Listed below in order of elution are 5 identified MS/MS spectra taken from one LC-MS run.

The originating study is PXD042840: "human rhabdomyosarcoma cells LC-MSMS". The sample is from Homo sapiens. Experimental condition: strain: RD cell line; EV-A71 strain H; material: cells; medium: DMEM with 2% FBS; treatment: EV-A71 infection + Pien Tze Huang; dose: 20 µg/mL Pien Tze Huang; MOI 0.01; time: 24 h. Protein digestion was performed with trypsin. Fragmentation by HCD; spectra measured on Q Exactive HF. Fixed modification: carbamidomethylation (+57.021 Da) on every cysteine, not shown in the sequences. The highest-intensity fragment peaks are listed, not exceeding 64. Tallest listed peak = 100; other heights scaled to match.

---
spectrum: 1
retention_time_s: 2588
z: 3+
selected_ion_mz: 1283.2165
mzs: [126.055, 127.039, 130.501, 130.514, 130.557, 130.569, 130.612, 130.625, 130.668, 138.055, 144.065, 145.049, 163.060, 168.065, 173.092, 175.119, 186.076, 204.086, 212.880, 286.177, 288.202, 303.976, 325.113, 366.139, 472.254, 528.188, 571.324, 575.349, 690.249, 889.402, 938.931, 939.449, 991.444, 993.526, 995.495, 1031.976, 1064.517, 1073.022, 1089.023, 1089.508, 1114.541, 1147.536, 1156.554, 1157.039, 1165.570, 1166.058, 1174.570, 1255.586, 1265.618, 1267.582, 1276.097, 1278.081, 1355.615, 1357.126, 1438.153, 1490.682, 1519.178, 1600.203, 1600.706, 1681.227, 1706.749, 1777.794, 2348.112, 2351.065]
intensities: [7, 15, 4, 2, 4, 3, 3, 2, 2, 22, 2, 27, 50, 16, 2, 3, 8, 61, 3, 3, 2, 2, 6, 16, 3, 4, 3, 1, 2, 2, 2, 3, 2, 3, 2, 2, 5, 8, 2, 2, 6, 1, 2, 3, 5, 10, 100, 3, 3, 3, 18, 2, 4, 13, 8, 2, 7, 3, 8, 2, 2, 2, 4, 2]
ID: TALWVATDHNMDN[Glycan:HexNAc2Hex8]TSTVLR, fairly high, 90%
Theoretical neutral mass: 3846.6134 Da; Neutral mass: 3846.628 Da
Matched peaks:
  138.055 ox HexNAc fragment
  144.065 ox HexNAc fragment
  168.065 ox HexNAc-2H2O
  173.092 b2
  175.119 y1
  186.076 ox HexNAc-H2O
  204.086 ox HexNAc
  286.177 b3
  288.202 y2
  366.139 ox HexHexNAc
  472.254 b4
  528.188 ox Hex2HexNAc
  571.324 b5
  575.349 y5
  995.495 b9
  1073.022 Y0(2+)
  1174.570 Y1(2+)
  1276.097 Y2(2+)
  1355.615 b12
  1357.126 Y3(2+)
  1438.153 Y4(2+)
  1519.178 Y5(2+)
  2348.112 Y1

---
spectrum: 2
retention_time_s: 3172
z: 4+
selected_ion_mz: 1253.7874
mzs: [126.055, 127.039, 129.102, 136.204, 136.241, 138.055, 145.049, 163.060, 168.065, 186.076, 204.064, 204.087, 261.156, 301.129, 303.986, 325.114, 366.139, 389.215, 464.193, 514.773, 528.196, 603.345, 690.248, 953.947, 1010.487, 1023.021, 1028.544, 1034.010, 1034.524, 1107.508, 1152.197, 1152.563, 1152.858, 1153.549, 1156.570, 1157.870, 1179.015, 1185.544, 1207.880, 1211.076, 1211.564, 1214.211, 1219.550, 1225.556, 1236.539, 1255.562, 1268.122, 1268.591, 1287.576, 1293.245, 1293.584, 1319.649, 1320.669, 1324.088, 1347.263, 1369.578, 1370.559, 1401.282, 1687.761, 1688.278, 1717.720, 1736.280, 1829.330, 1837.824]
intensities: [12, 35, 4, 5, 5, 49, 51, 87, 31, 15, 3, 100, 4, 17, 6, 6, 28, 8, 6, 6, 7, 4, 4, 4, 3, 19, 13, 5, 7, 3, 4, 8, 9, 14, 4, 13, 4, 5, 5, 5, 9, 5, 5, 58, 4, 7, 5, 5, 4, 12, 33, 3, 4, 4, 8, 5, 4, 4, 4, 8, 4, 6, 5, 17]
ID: YHYN[Glycan:HexNAc2Hex7]CSLLDGTQLFTSHDYGAPQEATLGANK, fairly high, 90%
Theoretical neutral mass: 5011.1122 Da; Neutral mass: 5011.120 Da
Matched peaks:
  129.102 y1-H2O
  138.055 ox HexNAc fragment
  168.065 ox HexNAc-2H2O
  186.076 ox HexNAc-H2O
  204.087 ox HexNAc
  261.156 y2
  301.129 b2
  366.139 ox HexHexNAc
  389.215 y4
  464.193 b3
  514.773 y10(2+)
  528.196 ox Hex2HexNAc
  603.345 y6
  953.947 y18(2+)
  1010.487 y19(2+)
  1028.544 y10
  1153.549 y22(2+)
  1157.870 Y0(3+)
  1211.076 y23(2+)
  1225.556 Y1(3+)
  1293.245 Y2(3+)
  1293.584 Y2(3+) isotope
  1319.649 y13
  1347.263 Y3(3+)
  1401.282 Y4(3+)
  1736.280 Y0(2+)
  1837.824 Y1(2+)

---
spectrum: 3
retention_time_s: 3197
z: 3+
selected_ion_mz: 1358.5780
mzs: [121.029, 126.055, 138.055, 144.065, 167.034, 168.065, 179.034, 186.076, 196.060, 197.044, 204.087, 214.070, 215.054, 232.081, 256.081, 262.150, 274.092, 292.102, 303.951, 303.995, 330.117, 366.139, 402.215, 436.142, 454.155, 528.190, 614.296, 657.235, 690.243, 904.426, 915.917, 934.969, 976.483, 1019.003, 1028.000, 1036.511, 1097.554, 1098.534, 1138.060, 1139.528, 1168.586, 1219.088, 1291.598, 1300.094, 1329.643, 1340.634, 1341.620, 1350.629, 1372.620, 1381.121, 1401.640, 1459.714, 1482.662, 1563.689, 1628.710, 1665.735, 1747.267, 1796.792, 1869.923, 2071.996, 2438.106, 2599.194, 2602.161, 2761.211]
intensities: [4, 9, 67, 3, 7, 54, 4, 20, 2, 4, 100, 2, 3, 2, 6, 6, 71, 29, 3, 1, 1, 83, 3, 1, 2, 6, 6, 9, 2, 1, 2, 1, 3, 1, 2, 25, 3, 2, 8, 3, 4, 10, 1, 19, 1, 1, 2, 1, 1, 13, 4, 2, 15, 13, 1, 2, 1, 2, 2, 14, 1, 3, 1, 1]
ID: KLCPDCPLLAPLN[Glycan:HexNAc4Hex5NeuAc2]DSR, fairly high, 90%
Theoretical neutral mass: 4072.7009 Da; Neutral mass: 4072.712 Da
Matched peaks:
  138.055 ox HexNAc fragment
  144.065 ox HexNAc fragment
  168.065 ox HexNAc-2H2O
  186.076 ox HexNAc-H2O
  204.087 ox HexNAc
  262.150 y2
  274.092 ox NeuAc-H2O
  292.102 ox NeuAc
  366.139 ox HexHexNAc
  402.215 b3
  528.190 ox Hex2HexNAc
  614.296 b5
  657.235 ox HexHexNAcNeuAc
  934.969 Y0(2+)
  1036.511 Y1(2+)
  1097.554 b9
  1138.060 Y2(2+)
  1168.586 b10
  1219.088 Y3(2+)
  1300.094 Y4(2+)
  1381.121 Y5(2+)
  2071.996 Y1
  2599.194 Y4
  2761.211 Y5

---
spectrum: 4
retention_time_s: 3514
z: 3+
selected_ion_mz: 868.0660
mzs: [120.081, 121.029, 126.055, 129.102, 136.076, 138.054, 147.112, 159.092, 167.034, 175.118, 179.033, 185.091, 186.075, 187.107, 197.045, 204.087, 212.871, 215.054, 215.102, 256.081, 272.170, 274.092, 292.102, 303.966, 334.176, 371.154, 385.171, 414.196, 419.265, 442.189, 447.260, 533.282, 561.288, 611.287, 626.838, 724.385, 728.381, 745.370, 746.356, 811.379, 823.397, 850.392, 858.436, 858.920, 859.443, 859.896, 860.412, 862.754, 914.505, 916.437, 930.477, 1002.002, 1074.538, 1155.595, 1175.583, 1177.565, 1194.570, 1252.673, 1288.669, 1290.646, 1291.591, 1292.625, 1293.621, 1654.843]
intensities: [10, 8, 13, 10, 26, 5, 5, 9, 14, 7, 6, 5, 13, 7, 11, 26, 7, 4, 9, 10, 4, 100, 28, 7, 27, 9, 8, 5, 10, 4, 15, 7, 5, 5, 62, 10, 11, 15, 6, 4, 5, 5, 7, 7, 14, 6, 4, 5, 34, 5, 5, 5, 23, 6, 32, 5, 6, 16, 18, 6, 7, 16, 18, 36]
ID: DVSTPPTVLPDNFPR, carrying O-linked sugar of composition HexNAc1Hex1NeuAc2 (+947.323 Da) at an undetermined site, fairly high, 90%
Neutral mass: 2601.176 Da
Matched peaks:
  120.081 F immonium
  138.054 ox HexNAc fragment
  175.118 y1
  186.075 ox HexNAc-H2O
  187.107 a2
  204.087 ox HexNAc
  215.102 b2
  272.170 y2
  274.092 ox NeuAc-H2O
  292.102 ox NeuAc
  385.171 b4-H2O
  533.282 y4
  626.838 y11(2+)
  745.370 y6
  858.436 y7
  1155.595 y10
  1252.673 y11
  1654.843 Y0

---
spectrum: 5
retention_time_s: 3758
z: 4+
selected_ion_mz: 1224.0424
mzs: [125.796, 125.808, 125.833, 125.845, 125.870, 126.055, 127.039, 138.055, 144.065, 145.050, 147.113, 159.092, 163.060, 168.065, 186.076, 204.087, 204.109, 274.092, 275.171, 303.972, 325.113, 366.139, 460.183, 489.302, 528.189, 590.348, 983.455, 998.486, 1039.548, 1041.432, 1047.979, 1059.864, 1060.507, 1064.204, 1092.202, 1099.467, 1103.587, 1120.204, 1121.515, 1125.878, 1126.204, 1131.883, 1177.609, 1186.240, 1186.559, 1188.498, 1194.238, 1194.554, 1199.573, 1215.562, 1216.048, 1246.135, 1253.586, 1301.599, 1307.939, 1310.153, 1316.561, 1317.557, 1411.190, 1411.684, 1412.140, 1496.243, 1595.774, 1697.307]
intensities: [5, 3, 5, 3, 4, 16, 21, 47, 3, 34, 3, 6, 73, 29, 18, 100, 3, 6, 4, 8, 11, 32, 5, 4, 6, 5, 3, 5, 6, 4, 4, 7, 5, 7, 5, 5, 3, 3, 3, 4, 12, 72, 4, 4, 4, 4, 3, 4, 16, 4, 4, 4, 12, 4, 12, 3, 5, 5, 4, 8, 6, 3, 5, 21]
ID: DTWGLSDEHFQPRPEAVQFFN[Glycan:HexNAc2Hex8]VTTLQK, fairly high, 90%
Theoretical neutral mass: 4892.1333 Da; Neutral mass: 4892.140 Da
Matched peaks:
  138.055 ox HexNAc fragment
  144.065 ox HexNAc fragment
  147.113 y1
  159.092 W immonium
  168.065 ox HexNAc-2H2O
  186.076 ox HexNAc-H2O
  204.087 ox HexNAc
  275.171 y2
  366.139 ox HexHexNAc
  460.183 b4
  489.302 y4
  528.189 ox Hex2HexNAc
  590.348 y5
  983.455 b17(2+)
  1041.432 b9
  1064.204 Y0(3+)
  1131.883 Y1(3+)
  1188.498 b10
  1194.554 b20(2+)
  1199.573 Y2(3+)
  1253.586 Y3(3+)
  1316.561 b11
  1317.557 b11 isotope
  1595.774 Y0(2+)
  1697.307 Y1(2+)